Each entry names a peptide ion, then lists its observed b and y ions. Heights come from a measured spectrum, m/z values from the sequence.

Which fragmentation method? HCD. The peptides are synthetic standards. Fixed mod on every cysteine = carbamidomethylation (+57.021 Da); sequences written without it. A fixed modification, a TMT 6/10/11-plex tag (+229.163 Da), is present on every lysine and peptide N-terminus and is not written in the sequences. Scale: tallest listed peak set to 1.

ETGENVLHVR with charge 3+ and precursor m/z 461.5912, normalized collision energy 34
175.12,0.250 [y1]|206.13,0.270 [y3++]|262.67,0.190 [y4++]|274.19,0.250 [y2]|312.20,0.050 [y5++]|359.21,0.100 [b1]|369.22,0.040 [y6++]|411.25,1.000 [y3]|460.26,0.160 [b2]|462.26,0.050 [y8++]|
517.28,0.420 [b3]|524.33,0.920 [y4]|555.29,0.010 [b8++]|623.40,0.120 [y5]|646.32,0.470 [b4]|737.44,0.070 [y6]|760.37,0.640 [b5]|859.44,0.140 [b6]|972.52,0.030 [b7]

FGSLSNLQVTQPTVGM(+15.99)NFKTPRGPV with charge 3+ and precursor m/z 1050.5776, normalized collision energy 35
215.14,0.030 [y2]|272.16,0.020 [y3]|377.24,0.200 [b1]|428.26,0.020 [y4]|434.26,0.110 [b2]|492.31,0.050 [y7++]|521.29,0.300 [b3]|525.31,0.420 [y5]|565.85,0.060 [y8++]|622.87,0.070 [y9++]|
626.36,0.150 [y6]|634.38,0.400 [b4]|696.39,0.020 [y10++]|721.41,0.310 [b5]|724.90,0.030 [y11++]|774.43,0.020 [y12++]|835.45,1.000 [b6]|873.48,0.150 [y14++]|937.51,0.010 [y15++]|948.54,0.510 [b7]|
983.62,0.060 [y7]|988.04,0.040 [y16++]|1037.57,0.020 [y17++]|1076.59,0.560 [b8]|1130.69,0.060 [y8]|1175.66,0.230 [b9]|1244.73,0.060 [y9]|1258.68,0.070 [y21++]|1276.71,0.130 [b10]|1404.77,0.120 [b11]|
1448.79,0.050 [y11]|1745.96,0.030 [y14]

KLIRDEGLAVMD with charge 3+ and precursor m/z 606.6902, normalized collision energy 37
134.04,0.060 [y1]|265.09,0.230 [y2]|294.22,0.020 [b1++]|350.76,0.010 [b2++]|407.30,0.010 [b3++]|485.35,0.010 [b4++]|542.87,0.120 [b5++]|587.43,0.020 [b1]|607.39,0.120 [b6++]|635.90,0.180 [b7++]|
692.44,0.610 [b8++]|727.96,1.000 [b9++]|777.49,0.130 [b10++]|1270.79,0.020 [b7]|1454.91,0.020 [b9]

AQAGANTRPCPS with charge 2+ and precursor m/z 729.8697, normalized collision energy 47
203.10,0.880 [y2]|301.21,1.000 [b1]|363.13,0.210 [y3]|416.19,0.010 [y7++]|429.27,0.720 [b2]|460.19,0.180 [y4]|500.30,0.290 [b3]|557.32,0.470 [b4]|616.29,0.050 [y5]|628.36,0.310 [b5]|
717.33,0.040 [y6]|742.40,0.230 [b6]|831.38,0.020 [y7]|843.45,0.080 [b7]|902.41,0.020 [y8]|959.44,0.050 [y9]|1030.47,0.060 [y10]|1158.53,0.030 [y11]

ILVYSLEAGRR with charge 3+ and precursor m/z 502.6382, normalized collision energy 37
166.11,0.010 [y2++]|175.12,0.520 [y1]|194.62,0.020 [y3++]|230.14,0.450 [y4++]|294.66,0.100 [y5++]|331.22,0.020 [y2]|343.25,0.310 [b1]|351.21,0.100 [y6++]|388.24,0.090 [y3]|394.72,0.100 [y7++]|
456.34,0.700 [b2]|459.28,0.220 [y4]|476.25,0.120 [y8++]|525.79,0.080 [y9++]|555.41,1.000 [b3]|582.33,0.230 [y10++]|588.32,0.200 [y5]|666.40,0.130 [b10++]|701.41,0.080 [y6]|718.47,0.360 [b4]|
788.44,0.120 [y7]|805.50,0.340 [b5]|918.59,0.040 [b6]|951.50,0.070 [y8]|1047.63,0.050 [b7]|1050.57,0.030 [y9]|1163.65,0.010 [y10]|1175.69,0.010 [b9]

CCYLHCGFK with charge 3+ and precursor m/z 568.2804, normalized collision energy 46
376.28,0.340 [y1]|390.20,0.440 [b1]|523.34,0.140 [y2]|550.23,1.000 [b2]|580.37,0.300 [y3]|713.29,0.710 [b3]|740.40,0.260 [y4]|826.38,0.270 [b4]|877.46,0.030 [y5]

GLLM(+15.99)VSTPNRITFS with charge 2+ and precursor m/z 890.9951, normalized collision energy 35
253.12,0.089 [y2]|287.19,0.533 [b1]|400.28,1.000 [b2]|513.36,0.822 [b3]|623.35,0.044 [y5]|657.87,0.111 [b10++]|660.40,0.244 [b4]|759.46,0.133 [b5]|764.94,0.067 [b12++]|834.45,0.533 [y7]|
838.47,0.222 [b13++]|846.50,0.089 [b6]|935.49,0.178 [y8]|947.54,0.178 [b7]|1022.53,0.333 [y9]|1121.59,0.200 [y10]|1268.63,0.044 [y11]

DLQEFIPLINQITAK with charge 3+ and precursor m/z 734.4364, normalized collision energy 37
345.20,0.040 [b1]|376.28,0.330 [y1]|447.31,0.320 [y2]|458.28,0.070 [b2]|548.36,1.000 [y3]|586.34,0.120 [b3]|613.89,0.040 [y9++]|661.44,0.390 [y4]|715.38,0.580 [b4]|789.50,0.110 [y5]|
862.45,0.880 [b5]|903.55,0.220 [y6]|975.53,0.890 [b6]|1016.63,0.050 [y7]|1072.59,0.030 [b7]|1129.71,0.010 [y8]|1185.67,0.130 [b8]|1226.77,0.070 [y9]|1298.76,0.030 [b9]|1412.80,0.010 [b10]

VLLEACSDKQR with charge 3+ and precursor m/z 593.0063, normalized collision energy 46
175.12,0.640 [y1]|303.18,0.100 [y2]|329.24,0.880 [b1]|330.72,0.380 [y3++]|388.23,0.040 [y4++]|431.75,0.030 [y5++]|442.32,1.000 [b2]|511.77,0.020 [y6++]|547.28,0.100 [y7++]|555.41,0.580 [b3]|
611.81,0.040 [y8++]|660.44,0.200 [y3]|668.35,0.060 [y9++]|684.45,0.610 [b4]|724.89,0.070 [y10++]|737.92,0.010 [b9++]|755.49,0.170 [b5]|775.46,0.030 [y4]|862.49,0.070 [y5]|915.52,0.040 [b6]|
1002.55,0.030 [b7]|1022.53,0.090 [y6]|1093.56,0.140 [y7]|1117.58,0.070 [b8]|1222.60,0.130 [y8]|1335.69,0.080 [y9]|1448.77,0.070 [y10]

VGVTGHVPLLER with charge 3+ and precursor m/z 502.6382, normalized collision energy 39
175.12,0.170 [y1]|304.16,0.020 [y2]|314.19,0.070 [y5++]|329.24,0.040 [b1]|386.26,0.070 [b2]|390.73,0.270 [b6++]|417.25,0.070 [y3]|440.27,0.020 [b7++]|485.33,0.110 [b3]|530.33,0.080 [y4]|
586.38,0.170 [b4]|627.38,1.000 [y5]|643.40,0.870 [b5]|726.45,0.090 [y6]|780.46,0.080 [b6]

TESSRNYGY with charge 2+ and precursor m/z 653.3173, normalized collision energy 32
182.08,0.582 [y1]|239.10,1.000 [y2]|331.22,0.239 [b1]|395.72,0.642 [b5++]|402.17,0.090 [y3]|452.74,0.463 [b6++]|460.26,0.418 [b2]|534.27,0.224 [b7++]|547.29,0.239 [b3]|562.78,0.627 [b8++]|
634.32,0.254 [b4]|759.34,0.134 [y6]|790.43,0.104 [b5]|846.37,0.687 [y7]|975.42,0.597 [y8]